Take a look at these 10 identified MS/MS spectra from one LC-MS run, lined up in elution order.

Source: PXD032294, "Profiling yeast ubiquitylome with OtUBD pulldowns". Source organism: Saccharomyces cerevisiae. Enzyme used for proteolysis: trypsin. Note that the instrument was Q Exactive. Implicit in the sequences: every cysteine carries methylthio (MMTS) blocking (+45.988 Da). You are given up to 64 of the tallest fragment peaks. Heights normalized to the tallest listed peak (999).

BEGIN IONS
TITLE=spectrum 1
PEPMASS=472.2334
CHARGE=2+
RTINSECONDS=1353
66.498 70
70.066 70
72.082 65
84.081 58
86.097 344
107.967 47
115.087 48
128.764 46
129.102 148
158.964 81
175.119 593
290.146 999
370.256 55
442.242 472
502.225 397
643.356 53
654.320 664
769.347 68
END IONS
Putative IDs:
1) IGRDPDDR, probability 90%
Chemical formula: C37H62N14O15
Matched intensity: 84%
Marked peaks: immonium P = 70.066, immonium L/I = 86.097, y1 = 175.119, y2 = 290.146, b4 = 442.242, y4 = 502.225, b6 = 654.320, b7 = 769.347

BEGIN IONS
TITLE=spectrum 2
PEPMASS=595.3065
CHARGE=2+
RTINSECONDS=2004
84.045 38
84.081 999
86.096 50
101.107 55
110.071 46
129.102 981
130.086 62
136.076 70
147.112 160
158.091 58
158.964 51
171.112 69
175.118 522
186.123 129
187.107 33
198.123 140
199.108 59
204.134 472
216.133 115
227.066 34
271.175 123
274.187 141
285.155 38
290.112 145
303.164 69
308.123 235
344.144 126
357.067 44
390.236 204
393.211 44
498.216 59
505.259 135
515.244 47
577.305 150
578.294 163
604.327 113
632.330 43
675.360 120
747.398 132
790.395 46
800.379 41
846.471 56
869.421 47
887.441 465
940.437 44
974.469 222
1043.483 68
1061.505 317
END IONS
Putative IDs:
1) KSSPDAVDSVGK, probability 99%
Chemical formula: C49H84N14O20
Matched intensity: 69%
Marked peaks: immonium K-NH3 = 84.081, a1 = 101.107, y1-H2O = 129.102, y1-NH3 = 130.086, y1 = 147.112, int(AV) = 171.112, y2-H2O = 186.123, y2-NH3 = 187.107, b2-H2O = 198.123, b2-NH3 = 199.108, y2 = 204.134, b2 = 216.133, b3-H2O = 285.155, b3 = 303.164, y4 = 390.236, b5-NH3 = 498.216, y5 = 505.259, b5 = 515.244, y6 = 604.327, y7 = 675.360, y8 = 790.395, b8 = 800.379, y9-H2O = 869.421, y9 = 887.441, y10 = 974.469, b11 = 1043.483, y11 = 1061.505

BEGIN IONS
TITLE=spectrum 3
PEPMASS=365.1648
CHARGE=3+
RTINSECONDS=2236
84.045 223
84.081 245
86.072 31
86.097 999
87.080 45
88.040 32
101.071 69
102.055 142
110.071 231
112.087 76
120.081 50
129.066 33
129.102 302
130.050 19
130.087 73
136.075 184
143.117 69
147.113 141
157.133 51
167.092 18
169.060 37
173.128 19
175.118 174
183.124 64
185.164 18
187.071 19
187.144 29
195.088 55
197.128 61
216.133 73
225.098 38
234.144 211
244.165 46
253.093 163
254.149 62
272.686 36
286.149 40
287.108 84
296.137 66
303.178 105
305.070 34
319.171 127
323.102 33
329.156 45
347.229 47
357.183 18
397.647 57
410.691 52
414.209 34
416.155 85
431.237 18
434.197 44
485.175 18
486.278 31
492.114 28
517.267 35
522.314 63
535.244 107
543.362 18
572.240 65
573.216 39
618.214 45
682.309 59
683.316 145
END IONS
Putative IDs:
1) DHYSDEISK, probability 99%
Chemical formula: C46H68N12O19
Matched intensity: 57%
Marked peaks: immonium E-H2O = 84.045, immonium K-NH3 = 84.081, immonium L/I = 86.097, a1 = 88.040, immonium E = 102.055, immonium H = 110.071, y1-H2O = 129.102, y1-NH3 = 130.087, immonium Y = 136.075, y1 = 147.113, y2-H2O = 216.133, a2 = 225.098, y2 = 234.144, b2 = 253.093, y3 = 347.229, b3 = 416.155, b4-H2O = 485.175, b5 = 618.214

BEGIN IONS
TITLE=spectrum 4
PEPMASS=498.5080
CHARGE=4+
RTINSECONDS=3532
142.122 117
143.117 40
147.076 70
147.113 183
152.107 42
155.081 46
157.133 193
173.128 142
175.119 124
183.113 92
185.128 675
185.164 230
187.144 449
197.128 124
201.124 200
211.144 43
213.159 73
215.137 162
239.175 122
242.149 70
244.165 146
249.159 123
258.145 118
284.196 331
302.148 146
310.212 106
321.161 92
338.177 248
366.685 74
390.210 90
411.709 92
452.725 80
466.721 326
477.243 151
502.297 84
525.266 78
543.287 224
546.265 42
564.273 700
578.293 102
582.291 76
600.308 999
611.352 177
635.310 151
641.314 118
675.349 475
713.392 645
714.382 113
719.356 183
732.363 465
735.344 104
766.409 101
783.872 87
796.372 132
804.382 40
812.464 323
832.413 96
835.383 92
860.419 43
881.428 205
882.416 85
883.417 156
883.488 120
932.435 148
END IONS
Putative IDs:
1) LTIPPTAHHYQPASSSQR, probability 99%
Chemical formula: C87H135N27O27
Matched intensity: 27%
Marked peaks: y1 = 175.119, a2 = 187.144, b2-H2O = 197.128, b2 = 215.137, b3-H2O = 310.212, y7^2 = 366.685, y3 = 390.210, y4 = 477.243, y5-H2O = 546.265, y5 = 564.273, y6 = 635.310, int(PPTAHH) = 641.314, b13^2 = 714.382, y7 = 732.363, y13^2 = 735.344, y14^2 = 783.872, y8 = 860.419

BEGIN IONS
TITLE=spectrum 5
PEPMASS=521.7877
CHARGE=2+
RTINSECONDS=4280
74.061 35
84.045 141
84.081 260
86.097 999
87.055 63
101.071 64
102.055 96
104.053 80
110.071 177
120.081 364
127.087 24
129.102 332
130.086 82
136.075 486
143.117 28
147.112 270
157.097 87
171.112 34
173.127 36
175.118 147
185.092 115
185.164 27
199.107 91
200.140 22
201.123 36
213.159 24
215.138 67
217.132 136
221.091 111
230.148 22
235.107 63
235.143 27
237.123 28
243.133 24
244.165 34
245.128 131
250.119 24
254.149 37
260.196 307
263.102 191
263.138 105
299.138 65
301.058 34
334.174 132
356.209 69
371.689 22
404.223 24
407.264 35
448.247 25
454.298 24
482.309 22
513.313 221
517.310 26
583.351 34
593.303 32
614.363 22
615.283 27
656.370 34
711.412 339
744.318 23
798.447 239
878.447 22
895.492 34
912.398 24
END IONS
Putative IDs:
1) FPSPTPIQR, probability 99%
Chemical formula: C48H75N13O13
Matched intensity: 43%
Marked peaks: immonium T = 74.061, immonium Q-NH3 = 84.045, immonium L/I = 86.097, immonium Q = 101.071, immonium F = 120.081, y1 = 175.118, a2 = 217.132, b2 = 245.128, y6^2 = 356.209, y8^2 = 448.247, y4 = 513.313, y5 = 614.363, y6 = 711.412, y7 = 798.447, y8 = 895.492

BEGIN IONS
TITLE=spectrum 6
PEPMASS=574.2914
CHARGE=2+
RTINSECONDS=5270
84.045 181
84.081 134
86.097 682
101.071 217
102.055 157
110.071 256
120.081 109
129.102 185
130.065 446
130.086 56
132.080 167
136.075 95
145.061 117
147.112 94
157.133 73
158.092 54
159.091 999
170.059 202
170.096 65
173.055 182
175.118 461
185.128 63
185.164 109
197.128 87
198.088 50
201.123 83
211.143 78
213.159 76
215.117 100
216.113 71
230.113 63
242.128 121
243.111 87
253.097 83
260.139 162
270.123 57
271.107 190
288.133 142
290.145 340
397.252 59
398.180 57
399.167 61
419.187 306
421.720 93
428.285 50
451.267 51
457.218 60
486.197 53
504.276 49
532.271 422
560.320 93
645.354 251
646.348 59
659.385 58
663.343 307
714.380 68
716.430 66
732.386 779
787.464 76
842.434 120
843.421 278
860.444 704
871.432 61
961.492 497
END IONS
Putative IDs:
1) WTQSLLEDR, probability 99%
Chemical formula: C50H78N14O17
Matched intensity: 63%
Marked peaks: immonium E-H2O = 84.045, immonium L/I = 86.097, immonium Q = 101.071, immonium E = 102.055, y1-NH3 = 158.092, immonium W = 159.091, y1 = 175.118, int(SL) = 201.123, int(TQ) = 230.113, a2 = 260.139, b2-H2O = 270.123, b2 = 288.133, y2 = 290.145, b3-H2O = 398.180, b3-NH3 = 399.167, y3 = 419.187, y7-H2O^2 = 421.720, b4-NH3 = 486.197, y4 = 532.271, y5 = 645.354, y6-H2O = 714.380, y6 = 732.386, y7-H2O = 842.434, y7-NH3 = 843.421, y7 = 860.444, y8 = 961.492

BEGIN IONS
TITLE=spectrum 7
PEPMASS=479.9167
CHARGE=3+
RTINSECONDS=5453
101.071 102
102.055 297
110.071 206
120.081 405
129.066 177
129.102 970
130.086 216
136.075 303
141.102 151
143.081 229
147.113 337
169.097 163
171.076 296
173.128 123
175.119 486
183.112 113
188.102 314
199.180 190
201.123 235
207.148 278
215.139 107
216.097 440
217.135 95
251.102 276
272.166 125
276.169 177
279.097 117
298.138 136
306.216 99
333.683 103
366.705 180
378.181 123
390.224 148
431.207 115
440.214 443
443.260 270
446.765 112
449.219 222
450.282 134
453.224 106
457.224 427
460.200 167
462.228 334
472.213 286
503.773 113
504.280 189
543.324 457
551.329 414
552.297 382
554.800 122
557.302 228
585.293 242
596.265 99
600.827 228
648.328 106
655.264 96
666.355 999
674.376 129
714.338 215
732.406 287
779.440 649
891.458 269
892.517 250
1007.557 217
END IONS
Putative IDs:
1) NTNTDIIDTFKR, probability 99%
Chemical formula: C61H100N18O22
Matched intensity: 33%
Marked peaks: immonium F = 120.081, y1 = 175.119, a2 = 188.102, b2 = 216.097, y3-NH3^2 = 217.135, y4^2 = 276.169, y5^2 = 333.683, y6^2 = 390.224, y7^2 = 446.765, y3 = 450.282, y8^2 = 504.280, y4 = 551.329, y9^2 = 554.800, y5 = 666.355, y6 = 779.440, y7 = 892.517, y8 = 1007.557

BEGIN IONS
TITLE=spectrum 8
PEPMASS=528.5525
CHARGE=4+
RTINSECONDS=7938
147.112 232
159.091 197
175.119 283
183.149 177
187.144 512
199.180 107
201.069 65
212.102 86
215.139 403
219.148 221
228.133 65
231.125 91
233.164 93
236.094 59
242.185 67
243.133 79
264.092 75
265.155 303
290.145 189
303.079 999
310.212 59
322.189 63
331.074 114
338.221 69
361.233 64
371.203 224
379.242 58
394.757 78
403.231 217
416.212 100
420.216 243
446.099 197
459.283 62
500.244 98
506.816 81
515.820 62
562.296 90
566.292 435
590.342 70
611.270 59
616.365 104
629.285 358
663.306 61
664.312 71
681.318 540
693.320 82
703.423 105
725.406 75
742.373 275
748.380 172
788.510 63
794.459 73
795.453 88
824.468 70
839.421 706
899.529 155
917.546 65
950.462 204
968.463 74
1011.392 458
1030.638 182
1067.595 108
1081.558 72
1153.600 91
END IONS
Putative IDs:
1) LKHPNILTLIEPLEEHSK, probability 99%
Chemical formula: C96H159N25O28
Matched intensity: 33%
Marked peaks: y1 = 147.112, b2 = 242.185, b3-H2O = 361.233, y3 = 371.203, b3 = 379.242, y7^2 = 420.216, b8^2 = 459.283, y4 = 500.244, b9-H2O^2 = 506.816, b9^2 = 515.820, b5 = 590.342, y5-H2O = 611.270, y5 = 629.285, int(PLEEHS) = 693.320, b6 = 703.423, y6 = 742.373, y7 = 839.421, b8-H2O = 899.529, b8 = 917.546, y8-H2O = 950.462, y8 = 968.463, b9 = 1030.638, y9 = 1081.558

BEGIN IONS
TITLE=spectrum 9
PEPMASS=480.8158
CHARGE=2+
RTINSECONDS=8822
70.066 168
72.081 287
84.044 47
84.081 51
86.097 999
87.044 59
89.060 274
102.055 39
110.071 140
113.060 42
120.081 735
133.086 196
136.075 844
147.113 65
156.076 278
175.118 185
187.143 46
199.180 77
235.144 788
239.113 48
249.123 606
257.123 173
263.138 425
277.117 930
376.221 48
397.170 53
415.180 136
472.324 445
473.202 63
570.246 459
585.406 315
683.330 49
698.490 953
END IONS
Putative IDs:
1) YVLIALLR, probability 99%
Chemical formula: C47H81N11O10
Matched intensity: 53%
Marked peaks: immonium V = 72.081, immonium L/I = 86.097, immonium Y = 136.075, y1 = 175.118, a2 = 235.144, b2 = 263.138, b3 = 376.221, y4 = 472.324, y5 = 585.406, y6 = 698.490

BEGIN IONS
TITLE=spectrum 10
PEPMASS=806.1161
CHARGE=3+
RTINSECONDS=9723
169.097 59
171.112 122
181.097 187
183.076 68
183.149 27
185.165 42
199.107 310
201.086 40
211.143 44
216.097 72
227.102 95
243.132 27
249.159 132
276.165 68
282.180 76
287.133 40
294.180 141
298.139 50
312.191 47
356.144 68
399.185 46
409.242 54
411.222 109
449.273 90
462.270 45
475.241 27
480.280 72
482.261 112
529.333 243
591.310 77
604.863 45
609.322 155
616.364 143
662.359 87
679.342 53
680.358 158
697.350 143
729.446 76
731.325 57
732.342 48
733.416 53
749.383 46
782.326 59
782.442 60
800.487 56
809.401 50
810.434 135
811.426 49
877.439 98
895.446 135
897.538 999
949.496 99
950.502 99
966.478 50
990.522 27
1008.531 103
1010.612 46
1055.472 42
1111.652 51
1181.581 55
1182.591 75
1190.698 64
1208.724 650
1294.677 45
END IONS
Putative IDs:
1) (+42.01)-SAPTPLAEASQIPTIPALSPLTAK, probability 99%
Chemical formula: C109H182N26O35
Matched intensity: 67%
Marked peaks: int(AP) = 169.097, int(PT-CO) = 171.112, int(PT-H2O) = 181.097, b2-H2O = 183.076, int(PL-CO) = 183.149, int(PT) = 199.107, b2 = 201.086, int(PL) = 211.143, int(SQ) = 216.097, int(PLA) = 282.180, int(ASQ) = 287.133, int(TPL-H2O) = 294.180, b3 = 298.139, int(TPL) = 312.191, b4 = 399.185, int(PTPL) = 409.242, int(PLAE) = 411.222, y9^2 = 449.273, int(PTPLA) = 480.280, int(PLAEA) = 482.261, y5 = 529.333, b6-H2O = 591.310, y12^2 = 604.863, b6 = 609.322, y6 = 616.364, b7 = 680.358, y7 = 729.446, y8 = 800.487, b8 = 809.401, y9 = 897.538, y10 = 1010.612, y12 = 1208.724